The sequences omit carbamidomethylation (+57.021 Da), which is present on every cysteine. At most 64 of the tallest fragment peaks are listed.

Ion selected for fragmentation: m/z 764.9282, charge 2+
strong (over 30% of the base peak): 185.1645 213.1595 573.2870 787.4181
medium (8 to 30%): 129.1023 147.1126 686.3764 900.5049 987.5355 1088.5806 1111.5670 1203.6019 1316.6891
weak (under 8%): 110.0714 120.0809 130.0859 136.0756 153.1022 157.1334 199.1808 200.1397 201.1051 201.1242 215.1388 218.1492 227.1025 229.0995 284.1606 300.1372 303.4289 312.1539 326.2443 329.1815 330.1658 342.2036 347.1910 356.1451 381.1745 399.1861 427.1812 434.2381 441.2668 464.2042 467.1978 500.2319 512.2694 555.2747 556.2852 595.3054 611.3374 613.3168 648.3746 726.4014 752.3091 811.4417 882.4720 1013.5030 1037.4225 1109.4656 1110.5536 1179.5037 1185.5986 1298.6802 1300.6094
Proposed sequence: VILDTSLTIPEEAK, probability 0.99
Modified residues: none; Molecular formula: C68H117N15O24; Calculated mass: 1527.8396 Da; Share of listed intensity explained: 75%; Bonds covered: 11 of 13; Order not shown by the fragments: V1-I2, P10-E11
Assignments:
147.1126 y(1)
218.1492 y(2)
347.1910 y(3)
573.2870 y(5)
686.3764 y(6)
787.4181 y(7)
900.5049 y(8)
987.5355 y(9)
1088.5806 y(10)
1203.6019 y(11)
1316.6891 y(12)
213.1595 b(2)
326.2443 b(3)
441.2668 b(4)
129.1023 y(1)-H2O
130.0859 y(1)-NH3
200.1397 y(2)-H2O
201.1242 y(2)-NH3
329.1815 y(3)-H2O
330.1658 y(3)-NH3
555.2747 y(5)-H2O
1185.5986 y(11)-H2O
1298.6802 y(12)-H2O
611.3374 b(6)-H2O
185.1645 a(2)
215.1388 internal-LT
227.1025 internal-PE
342.2036 internal-ILD
356.1451 internal-PEE
427.1812 internal-PEEA
Probably co-isolated: ANSGHPGMPMGAAPMAYTLWTK (3+), giving y(3) 434.2381, b(5) 467.1978, y(5) 648.3746, b(8) 752.3091, y(7) 882.4720, b(11) 1037.4225, b(13) 1179.5037

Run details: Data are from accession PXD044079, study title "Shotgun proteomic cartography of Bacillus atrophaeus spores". In terms of species, the sample is from Bacillus atrophaeus ATCC 9372. The protease here was trypsin. Instrument: Q Exactive HF.